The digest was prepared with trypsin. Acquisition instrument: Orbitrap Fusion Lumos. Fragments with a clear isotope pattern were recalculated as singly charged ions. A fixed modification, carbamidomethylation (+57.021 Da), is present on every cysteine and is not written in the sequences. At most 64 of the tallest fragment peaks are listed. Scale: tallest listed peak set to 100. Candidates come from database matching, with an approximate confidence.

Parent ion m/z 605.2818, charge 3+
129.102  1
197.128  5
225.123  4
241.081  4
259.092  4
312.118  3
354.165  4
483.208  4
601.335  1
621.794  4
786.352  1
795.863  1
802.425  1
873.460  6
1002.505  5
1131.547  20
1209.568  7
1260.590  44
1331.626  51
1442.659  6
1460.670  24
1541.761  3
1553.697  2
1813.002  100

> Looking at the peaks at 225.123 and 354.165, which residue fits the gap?
Observed difference: 129.042. Matching residue: glutamate (E). Residue mass: 129.043.

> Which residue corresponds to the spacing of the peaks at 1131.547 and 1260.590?
Peak-to-peak difference 129.043; matches glutamate (E), residue mass 129.043.

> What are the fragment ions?
1331.626  y12+
1260.590  y11+
1460.670  y13+
1131.547  y10+
873.460  y8+
1442.659  y13-H2O+
1002.505  y9+
197.128  a2+
621.794  y11-H2O++
354.165  b3+
225.123  b2+
259.092  internal-EE
241.081  internal-EE-H2O
483.208  b4+
802.425  y7+
786.352  y14-H2O++

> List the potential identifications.
* [-17.0265]-QLEEAEEEAQRANASR 99%

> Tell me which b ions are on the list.
b2, b3 and b4.

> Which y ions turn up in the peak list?
y7, y8, y9, y10, y11, y12 and y13.